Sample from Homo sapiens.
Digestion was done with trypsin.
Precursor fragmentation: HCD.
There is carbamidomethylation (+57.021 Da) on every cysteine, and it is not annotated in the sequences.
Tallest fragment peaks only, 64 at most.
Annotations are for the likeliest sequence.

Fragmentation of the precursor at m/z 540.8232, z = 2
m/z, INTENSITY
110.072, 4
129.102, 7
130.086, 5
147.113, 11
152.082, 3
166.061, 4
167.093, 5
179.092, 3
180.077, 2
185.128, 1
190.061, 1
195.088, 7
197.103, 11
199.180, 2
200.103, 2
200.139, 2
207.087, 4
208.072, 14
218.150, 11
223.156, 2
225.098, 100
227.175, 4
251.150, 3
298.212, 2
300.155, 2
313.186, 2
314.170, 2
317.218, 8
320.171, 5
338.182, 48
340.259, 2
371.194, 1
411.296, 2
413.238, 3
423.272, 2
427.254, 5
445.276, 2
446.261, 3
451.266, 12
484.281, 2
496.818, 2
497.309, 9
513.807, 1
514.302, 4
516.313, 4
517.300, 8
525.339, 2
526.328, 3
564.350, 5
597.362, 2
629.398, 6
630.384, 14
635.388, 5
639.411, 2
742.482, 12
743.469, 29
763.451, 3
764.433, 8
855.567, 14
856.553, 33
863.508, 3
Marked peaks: 147.11 y(1) +K | 218.15 y(2) +A | 317.22 y(3) +V | 446.26 y(4) +Q[+0.9840] | 517.30 y(5) +A | 630.38 y(6) +I | 743.47 y(7) +I | 856.55 y(8) +L | 497.31 y(9)++ +H | 225.10 b(2) +SH | 338.18 b(3) +L | 451.27 b(4) +I | 564.35 b(5) +I | 635.39 b(6) +A | 764.43 b(7) +Q[+0.9840] | 129.10 y(1)-H2O | 130.09 y(1)-NH3 | 200.14 y(2)-H2O | 207.09 b(2)-H2O | 320.17 b(3)-H2O | 197.10 a(2) | 423.27 a(4) | 185.13 internal IA | 199.18 internal LI-CO | 223.16 internal HL-CO | 227.18 internal LI | 251.15 internal HL | 298.21 internal IIA | 300.16 internal AQ[+0.9840]V | 314.17 internal IAQ[+0.9840] | 340.26 internal LII | 371.19 internal AQ[+0.9840]VA | 411.30 internal LIIA | 413.24 internal IAQ[+0.9840]V | 427.25 internal IIAQ[+0.9840] | 110.07 H immonium
Proposed peptide: SHLIIAQ[+0.9840]VAK (confidence 99%)
Chemical formula: C49H85N13O14
Error: -1.9 ppm
Share of listed intensity explained: 79%
Bond coverage: 9 of 9
Species: Homo sapiens
Observed mass: 1079.632 Da